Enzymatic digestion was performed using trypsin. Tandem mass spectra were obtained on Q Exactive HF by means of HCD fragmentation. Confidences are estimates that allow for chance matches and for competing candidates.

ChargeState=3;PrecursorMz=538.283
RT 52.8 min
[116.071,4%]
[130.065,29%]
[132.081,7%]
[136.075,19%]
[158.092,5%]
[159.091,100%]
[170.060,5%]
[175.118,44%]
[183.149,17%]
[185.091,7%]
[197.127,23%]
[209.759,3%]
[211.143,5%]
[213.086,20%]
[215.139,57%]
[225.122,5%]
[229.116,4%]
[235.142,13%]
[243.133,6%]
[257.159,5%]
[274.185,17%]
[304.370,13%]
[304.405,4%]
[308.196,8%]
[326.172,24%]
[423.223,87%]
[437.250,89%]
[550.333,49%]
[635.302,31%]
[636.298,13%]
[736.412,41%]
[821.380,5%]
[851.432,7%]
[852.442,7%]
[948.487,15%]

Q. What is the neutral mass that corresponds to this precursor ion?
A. Subtract 1.00728 from the m/z and multiply the result by 3: 1611.827 Da.

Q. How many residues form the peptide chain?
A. Length: 13 residues.

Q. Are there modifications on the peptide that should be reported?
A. Modifications to report: none.

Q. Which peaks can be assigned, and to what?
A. 175.118: y1+ +R | 274.185: y2+ +V | 437.250: y3+ +Y | 550.333: y4+ +L | 736.412: y5+ +W | 851.432: y6+ +D | 948.487: y7+ +P | 243.133: b2+ +EL | 158.092: y1-NH3+ | 257.159: y2-NH3+ | 225.122: b2-H2O+ | 215.139: a2+ | 183.149: int LP-CO | 185.091: int DP-CO | 211.143: int LP | 213.086: int DP | 229.116: int LD | 308.196: int LPP | 326.172: int PLD | 423.223: int PPLD | 635.302: int PPLDPD | 136.075: imm Y | 159.091: imm W | 852.442: y6+ isotope

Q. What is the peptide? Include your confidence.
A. ELPPLDPDWLYVR (confidence 99%)